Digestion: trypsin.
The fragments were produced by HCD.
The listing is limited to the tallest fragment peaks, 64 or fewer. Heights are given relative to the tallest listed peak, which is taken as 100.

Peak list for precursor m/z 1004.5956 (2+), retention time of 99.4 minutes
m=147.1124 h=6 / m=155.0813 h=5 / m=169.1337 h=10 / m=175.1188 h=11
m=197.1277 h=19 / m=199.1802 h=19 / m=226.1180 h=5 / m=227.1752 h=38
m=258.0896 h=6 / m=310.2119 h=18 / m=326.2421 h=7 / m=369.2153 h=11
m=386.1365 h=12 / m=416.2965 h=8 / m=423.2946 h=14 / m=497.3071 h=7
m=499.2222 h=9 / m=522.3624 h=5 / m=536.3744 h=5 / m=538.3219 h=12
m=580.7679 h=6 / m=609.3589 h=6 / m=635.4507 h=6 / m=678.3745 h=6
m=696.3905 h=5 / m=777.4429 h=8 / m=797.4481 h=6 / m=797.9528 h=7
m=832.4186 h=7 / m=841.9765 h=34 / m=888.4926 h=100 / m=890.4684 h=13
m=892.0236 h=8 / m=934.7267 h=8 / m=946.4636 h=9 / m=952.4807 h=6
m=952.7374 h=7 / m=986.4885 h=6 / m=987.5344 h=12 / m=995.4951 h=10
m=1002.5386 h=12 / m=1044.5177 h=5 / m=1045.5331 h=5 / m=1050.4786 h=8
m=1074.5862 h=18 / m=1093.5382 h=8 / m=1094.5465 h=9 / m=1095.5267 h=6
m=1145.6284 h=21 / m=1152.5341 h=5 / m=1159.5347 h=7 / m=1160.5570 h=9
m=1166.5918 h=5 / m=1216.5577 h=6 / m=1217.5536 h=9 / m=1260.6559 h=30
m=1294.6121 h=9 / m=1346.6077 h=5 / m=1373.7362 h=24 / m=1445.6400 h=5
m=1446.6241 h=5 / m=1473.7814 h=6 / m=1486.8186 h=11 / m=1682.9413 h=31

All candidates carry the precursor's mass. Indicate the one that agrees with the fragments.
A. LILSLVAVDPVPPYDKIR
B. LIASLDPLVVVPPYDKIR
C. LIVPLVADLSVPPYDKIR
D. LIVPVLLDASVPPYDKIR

Option D. The counts of b and y ions that match are 4 for A, 4 for B, 12 for C and 15 for D.

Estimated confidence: near certain
Identified fragments: int(VP-CO) 169.1337, y1 175.1188, int(VP) 197.1277, a2 199.1802, b2 227.1752, int(IVP) 310.2119, b3 326.2421, y3 416.2965, b4 423.2946, b5 522.3624, int(PVLLD) 538.3219, int(PVLLDA) 609.3589, b6 635.4507, y12-H2O²⁺ 678.3745, y15²⁺ 841.9765, y7 888.4926, y9 1074.5862, y10 1145.6284, y11 1260.6559, y12 1373.7362, y13 1486.8186, y15 1682.9413